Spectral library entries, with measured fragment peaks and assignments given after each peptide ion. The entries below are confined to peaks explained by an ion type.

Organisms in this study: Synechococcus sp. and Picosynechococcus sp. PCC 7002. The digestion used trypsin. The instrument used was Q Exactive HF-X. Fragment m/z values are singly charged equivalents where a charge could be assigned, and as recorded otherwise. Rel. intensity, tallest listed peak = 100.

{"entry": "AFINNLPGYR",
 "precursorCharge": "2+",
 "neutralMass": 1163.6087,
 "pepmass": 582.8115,
 "MZ": [219.112,228.131,342.176,395.201,475.228,492.254,605.337,719.373,816.402,833.426,929.471,946.501],
 "y": [57.91,12.57,11.13,7.21,23.85,100.00,28.34,22.36,8.14,78.61,10.66,37.62],
 "assignment": ["b2","IN internal","INN internal","y3","y4-17","y4","y5","y6","y7-17","y7","y8-17","y8"]}
How sure: very high, 99%